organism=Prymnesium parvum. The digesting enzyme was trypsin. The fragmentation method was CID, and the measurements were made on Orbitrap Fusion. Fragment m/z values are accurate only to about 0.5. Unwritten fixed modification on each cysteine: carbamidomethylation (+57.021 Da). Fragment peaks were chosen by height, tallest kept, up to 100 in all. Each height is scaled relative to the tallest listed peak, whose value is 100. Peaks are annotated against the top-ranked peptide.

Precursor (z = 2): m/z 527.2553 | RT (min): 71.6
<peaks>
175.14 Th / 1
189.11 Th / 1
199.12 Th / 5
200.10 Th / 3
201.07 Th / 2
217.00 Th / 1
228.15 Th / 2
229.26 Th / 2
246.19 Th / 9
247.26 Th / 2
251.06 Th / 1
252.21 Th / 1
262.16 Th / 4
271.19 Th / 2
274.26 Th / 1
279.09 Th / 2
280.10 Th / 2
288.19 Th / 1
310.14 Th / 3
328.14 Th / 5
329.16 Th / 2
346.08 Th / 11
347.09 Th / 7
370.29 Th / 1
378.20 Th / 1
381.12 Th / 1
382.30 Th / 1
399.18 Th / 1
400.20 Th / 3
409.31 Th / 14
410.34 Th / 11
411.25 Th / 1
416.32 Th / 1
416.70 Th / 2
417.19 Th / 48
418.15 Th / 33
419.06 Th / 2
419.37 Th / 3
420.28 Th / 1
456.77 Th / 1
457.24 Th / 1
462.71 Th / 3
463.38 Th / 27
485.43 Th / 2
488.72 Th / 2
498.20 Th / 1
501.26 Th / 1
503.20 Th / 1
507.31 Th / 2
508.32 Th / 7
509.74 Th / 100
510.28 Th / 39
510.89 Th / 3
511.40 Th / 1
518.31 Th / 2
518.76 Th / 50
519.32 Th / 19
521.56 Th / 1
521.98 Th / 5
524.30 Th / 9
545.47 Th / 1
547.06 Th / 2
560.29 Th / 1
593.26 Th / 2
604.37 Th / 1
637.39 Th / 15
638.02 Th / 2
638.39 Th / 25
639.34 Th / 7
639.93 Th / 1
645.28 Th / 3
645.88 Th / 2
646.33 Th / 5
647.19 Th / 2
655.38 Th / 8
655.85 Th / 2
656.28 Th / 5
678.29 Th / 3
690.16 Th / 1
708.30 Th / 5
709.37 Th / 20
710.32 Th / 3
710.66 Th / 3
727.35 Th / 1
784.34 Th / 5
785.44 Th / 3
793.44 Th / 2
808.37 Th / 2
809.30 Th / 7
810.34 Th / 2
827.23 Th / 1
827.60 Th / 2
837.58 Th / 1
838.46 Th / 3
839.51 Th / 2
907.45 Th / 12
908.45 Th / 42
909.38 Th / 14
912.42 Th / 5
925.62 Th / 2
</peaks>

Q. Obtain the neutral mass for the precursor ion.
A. First m/z − 1.00728, then × 2: 1052.496 Da.

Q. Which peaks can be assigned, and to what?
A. y2 +VK at 246.19; y3 +Y at 409.31; y4 +D at 524.30; y5 +I at 637.39; b3 +[Acetyl]-SSE at 346.08; b4 +A at 417.19; b6 +ID at 645.28; b7 +Y at 808.37; b8 +V at 907.45; b2-18 at 199.12; b3-18 at 328.14; parent-18^2 at 518.31

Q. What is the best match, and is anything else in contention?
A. [Acetyl]-SSEAIDYVK [0.99]

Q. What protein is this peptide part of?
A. Protein transport protein Sec61 subunit gamma (AB1Y20_003916, A0AB34J8E1), residues 2 to 10.

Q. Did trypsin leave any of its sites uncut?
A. No, none.

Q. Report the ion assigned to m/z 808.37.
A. The signal at m/z 808.37 corresponds to b7, namely the first 7 residues (SSEAIDY), charge 1+.